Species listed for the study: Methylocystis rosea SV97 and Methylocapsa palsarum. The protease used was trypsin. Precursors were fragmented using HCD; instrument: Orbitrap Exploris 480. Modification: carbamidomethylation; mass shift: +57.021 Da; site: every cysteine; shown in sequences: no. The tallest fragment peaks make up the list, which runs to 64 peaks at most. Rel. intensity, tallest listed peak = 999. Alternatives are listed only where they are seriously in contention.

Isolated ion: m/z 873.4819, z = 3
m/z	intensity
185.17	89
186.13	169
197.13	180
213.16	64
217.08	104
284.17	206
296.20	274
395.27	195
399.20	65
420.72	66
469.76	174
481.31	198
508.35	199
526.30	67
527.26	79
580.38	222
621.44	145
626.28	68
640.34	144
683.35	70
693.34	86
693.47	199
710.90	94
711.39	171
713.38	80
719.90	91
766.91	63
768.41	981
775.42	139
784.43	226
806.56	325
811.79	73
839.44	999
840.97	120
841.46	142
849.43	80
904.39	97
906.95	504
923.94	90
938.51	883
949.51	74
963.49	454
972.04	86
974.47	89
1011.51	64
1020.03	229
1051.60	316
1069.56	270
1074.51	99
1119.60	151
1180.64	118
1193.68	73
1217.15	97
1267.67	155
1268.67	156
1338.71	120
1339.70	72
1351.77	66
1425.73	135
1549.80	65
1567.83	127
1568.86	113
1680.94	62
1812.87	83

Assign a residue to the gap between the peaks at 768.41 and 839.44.
Delta = 71.03; match: alanine (A) (residue mass 71.04).

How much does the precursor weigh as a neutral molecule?
2617.424 Da, which is the difference m/z − 1.00728 multiplied by 3.

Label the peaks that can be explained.
m/z 284.17: y2 +HK
m/z 399.20: y3 +D
m/z 527.26: y4 +Q
m/z 640.34: y5 +L
m/z 711.39: y6 +A
m/z 768.41: y7 +G
m/z 839.44: y8 +A
m/z 938.51: y9 +V
m/z 469.76: y9++
m/z 1051.60: y10 +I
m/z 526.30: y10++
m/z 1180.64: y11 +E
m/z 1267.67: y12 +S
m/z 1338.71: y13 +A
m/z 1425.73: y14 +S
m/z 713.38: y14++
m/z 849.43: y18++
m/z 1812.87: y19 +N[Deamidated]
m/z 906.95: y19++
m/z 963.49: y20++ +I
m/z 1020.03: y21++ +L
m/z 1069.56: y22++ +V
m/z 1217.15: y25++ +PVV
m/z 186.13: b2 +GK
m/z 481.31: b5 +PVV
m/z 580.38: b6 +V
m/z 693.47: b7 +L
m/z 806.56: b8 +I
m/z 1193.68: b13
m/z 1351.77: b15 +SA
m/z 719.90: b16++ +S
m/z 1567.83: b17 +E
m/z 784.43: b17++
m/z 1680.94: b18 +I
m/z 840.97: b18++
m/z 1011.51: y21-NH3++
m/z 395.27: b8-NH3++
m/z 710.90: b16-H2O++
m/z 775.42: b17-H2O++
m/z 185.17: internal VL-CO
m/z 197.13: internal PV
m/z 213.16: internal VL
m/z 217.08: internal SE
m/z 296.20: internal PVV
m/z 508.35: internal PVVVL
m/z 621.44: internal PVVVLI
m/z 1268.67: y12 isotope

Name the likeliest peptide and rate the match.
GKPVVVLIN[Deamidated]GGSASASEIVAGALQDHK - high, 98%

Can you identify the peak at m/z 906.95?
m/z 906.95 is identified as y19++, representing the last 19 residues (NGGSASASEIVAGALQDHK), charge 2+.